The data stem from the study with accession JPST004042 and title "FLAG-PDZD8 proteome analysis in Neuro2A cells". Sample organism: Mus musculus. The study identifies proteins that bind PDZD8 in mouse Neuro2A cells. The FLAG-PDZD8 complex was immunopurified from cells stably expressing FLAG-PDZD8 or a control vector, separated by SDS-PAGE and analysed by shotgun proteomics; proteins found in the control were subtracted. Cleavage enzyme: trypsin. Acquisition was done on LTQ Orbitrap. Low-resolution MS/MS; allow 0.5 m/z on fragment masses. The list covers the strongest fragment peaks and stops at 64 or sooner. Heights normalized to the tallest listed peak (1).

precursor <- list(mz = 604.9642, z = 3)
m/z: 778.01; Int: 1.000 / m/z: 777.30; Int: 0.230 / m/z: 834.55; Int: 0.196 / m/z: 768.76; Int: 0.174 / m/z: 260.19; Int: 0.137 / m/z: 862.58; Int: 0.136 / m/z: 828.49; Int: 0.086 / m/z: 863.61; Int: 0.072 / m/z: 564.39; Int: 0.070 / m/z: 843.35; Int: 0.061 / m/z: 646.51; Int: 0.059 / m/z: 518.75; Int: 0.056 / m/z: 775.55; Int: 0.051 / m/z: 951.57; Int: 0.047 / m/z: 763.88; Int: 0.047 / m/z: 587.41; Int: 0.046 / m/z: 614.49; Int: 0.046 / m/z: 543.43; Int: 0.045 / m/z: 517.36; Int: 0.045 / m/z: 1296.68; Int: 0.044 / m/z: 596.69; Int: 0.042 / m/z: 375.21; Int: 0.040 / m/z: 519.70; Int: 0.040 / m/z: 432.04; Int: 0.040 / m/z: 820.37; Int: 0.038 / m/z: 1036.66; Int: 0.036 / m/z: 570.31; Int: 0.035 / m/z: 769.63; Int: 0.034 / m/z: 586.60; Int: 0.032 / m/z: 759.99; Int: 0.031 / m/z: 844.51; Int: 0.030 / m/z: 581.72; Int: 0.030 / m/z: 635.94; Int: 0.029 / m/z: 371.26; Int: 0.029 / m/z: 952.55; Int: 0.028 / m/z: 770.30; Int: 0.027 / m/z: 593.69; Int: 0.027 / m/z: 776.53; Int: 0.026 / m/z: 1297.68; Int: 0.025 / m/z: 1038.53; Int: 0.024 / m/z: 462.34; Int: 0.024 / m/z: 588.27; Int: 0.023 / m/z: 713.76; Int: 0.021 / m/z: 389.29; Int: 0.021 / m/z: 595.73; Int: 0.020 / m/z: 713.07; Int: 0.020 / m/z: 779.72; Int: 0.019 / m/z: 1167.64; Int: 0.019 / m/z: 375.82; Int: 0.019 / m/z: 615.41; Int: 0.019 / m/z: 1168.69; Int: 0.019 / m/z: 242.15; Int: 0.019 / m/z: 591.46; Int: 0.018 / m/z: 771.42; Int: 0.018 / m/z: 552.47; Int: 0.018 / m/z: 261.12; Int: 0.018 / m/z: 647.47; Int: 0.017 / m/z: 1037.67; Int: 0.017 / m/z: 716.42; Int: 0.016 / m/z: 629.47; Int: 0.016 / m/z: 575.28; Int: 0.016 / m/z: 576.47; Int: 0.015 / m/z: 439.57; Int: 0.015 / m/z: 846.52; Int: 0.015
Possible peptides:
  SALRDAYC[Propionamide]SEEKELK [probable]
Matched intensity: 36%
Bonds covered: 9 of 14
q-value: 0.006
Stretches of unproven order: S1-D5, L14-K15
Peak labels: y2 (260.19); y3-H2O (371.26); y7(2+) (432.04); y4 (517.36); b5 (543.43); b6 (614.49); b6 iso1 (615.41); y10(2+) (635.94); y5 (646.51); y5 iso1 (647.47); b12(2+) (713.07); b13-H2O(2+) or b13-NH3(2+) (768.76); y6 (775.55); y6 iso1 (776.53); b13(2+) (777.30); y7 (862.58); b8 (951.57); b8 iso1 (952.55); y8 (1036.66); y8 iso1 (1037.67); b9 (1038.53); b10 (1167.64); b11 (1296.68); b11 iso1 (1297.68)